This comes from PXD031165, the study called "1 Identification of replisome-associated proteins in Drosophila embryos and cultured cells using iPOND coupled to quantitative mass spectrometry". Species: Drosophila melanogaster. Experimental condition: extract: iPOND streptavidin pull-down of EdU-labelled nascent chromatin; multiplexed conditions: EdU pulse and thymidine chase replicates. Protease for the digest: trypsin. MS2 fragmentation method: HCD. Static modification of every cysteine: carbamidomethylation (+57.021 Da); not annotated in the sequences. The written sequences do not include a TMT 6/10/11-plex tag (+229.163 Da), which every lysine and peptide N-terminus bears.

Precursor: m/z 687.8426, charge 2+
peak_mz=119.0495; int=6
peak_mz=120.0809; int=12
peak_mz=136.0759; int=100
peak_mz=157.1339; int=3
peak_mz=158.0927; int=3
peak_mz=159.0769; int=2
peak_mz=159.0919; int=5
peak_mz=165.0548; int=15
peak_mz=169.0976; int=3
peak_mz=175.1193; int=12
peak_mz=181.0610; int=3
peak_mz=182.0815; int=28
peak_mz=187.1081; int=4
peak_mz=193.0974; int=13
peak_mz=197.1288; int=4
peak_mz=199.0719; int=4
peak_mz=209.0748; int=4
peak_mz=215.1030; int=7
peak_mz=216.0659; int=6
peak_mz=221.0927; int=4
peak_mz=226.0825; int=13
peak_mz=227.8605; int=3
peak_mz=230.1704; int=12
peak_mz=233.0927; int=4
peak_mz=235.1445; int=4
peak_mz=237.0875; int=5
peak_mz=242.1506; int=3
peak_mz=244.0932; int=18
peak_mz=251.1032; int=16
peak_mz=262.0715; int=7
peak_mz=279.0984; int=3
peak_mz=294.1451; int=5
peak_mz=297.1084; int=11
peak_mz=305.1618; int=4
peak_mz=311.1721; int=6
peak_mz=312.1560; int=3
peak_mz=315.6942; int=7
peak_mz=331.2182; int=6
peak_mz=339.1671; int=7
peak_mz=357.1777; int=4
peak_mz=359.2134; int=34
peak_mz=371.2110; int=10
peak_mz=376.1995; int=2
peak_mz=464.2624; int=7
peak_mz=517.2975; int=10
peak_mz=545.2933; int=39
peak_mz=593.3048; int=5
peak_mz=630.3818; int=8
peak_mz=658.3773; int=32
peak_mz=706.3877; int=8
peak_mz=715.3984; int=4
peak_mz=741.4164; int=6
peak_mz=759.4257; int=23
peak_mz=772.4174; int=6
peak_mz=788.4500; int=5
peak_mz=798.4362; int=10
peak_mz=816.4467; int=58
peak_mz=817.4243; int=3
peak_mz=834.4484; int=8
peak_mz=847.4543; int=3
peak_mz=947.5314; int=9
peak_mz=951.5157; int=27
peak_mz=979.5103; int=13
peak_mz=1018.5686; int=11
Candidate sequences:
- EWLTGYVDY | 99%
Mods: only the fixed ones | Formula: C63[13C]4H92N11[15N]O19 | Calculated monoisotopic mass: 1373.6706 Da | Error: +0.0 ppm | Share of listed intensity explained: 64% | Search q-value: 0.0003 | Cleavage: one end was not made by the enzyme | Residues whose order the peaks leave open: none
Ion assignments: 136.08 -> Imm-Y, 159.08 -> internal TG, 159.09 -> Imm-W, 182.08 -> y1, 187.11 -> internal VD-CO, 193.10 -> internal GY-CO, 215.10 -> internal VD, 221.09 -> internal GY, 230.17 -> whole tag, 279.10 -> y2-H2O, 297.11 -> y2, 331.22 -> a1, 359.21 -> b1, 517.30 -> a2, 545.29 -> b2, 630.38 -> a3, 658.38 -> b3, 741.42 -> b4-H2O, 759.43 -> b4, 788.45 -> a5, 798.44 -> b5-H2O, 816.45 -> b5, 951.52 -> a6, 979.51 -> b6